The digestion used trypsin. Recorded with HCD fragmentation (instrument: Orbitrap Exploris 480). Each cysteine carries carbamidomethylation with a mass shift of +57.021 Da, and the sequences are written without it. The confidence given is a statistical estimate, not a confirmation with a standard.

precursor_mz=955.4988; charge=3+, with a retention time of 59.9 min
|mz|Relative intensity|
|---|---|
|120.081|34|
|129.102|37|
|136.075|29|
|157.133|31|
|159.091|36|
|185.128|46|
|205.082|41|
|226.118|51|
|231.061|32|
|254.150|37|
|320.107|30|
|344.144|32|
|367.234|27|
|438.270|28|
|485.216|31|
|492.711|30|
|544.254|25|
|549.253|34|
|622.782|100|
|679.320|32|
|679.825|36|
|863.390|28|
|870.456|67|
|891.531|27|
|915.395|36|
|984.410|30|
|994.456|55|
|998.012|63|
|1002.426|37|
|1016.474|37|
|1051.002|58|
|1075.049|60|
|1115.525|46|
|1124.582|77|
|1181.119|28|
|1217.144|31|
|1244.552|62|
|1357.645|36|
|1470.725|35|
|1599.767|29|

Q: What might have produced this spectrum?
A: M[Oxidation]SHISTGGGASLELLEGKPLPGVLALDDA (firm, 98%)

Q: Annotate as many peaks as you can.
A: 157.133 = int LA-28, 185.128 = int LA, 205.082 = y2, 231.061 = int DD, 254.150 = int PGV, 320.107 = y3, 344.144 = int LDD, 367.234 = int LPGV, 438.270 = int PGVLA, 485.216 = b4, 492.711 = b11-18(2+), 549.253 = b12-18(2+), 622.782 = b13(2+), 679.320 = b14(2+), 679.825 = b14(2+)+i, 870.456 = y9, 915.395 = b10, 984.410 = b11-18, 998.012 = b20(2+), 1002.426 = b11, 1075.049 = b22(2+), 1115.525 = b12, 1124.582 = b23(2+), 1181.119 = b24(2+), 1244.552 = b13, 1357.645 = b14, 1470.725 = b15, 1599.767 = b16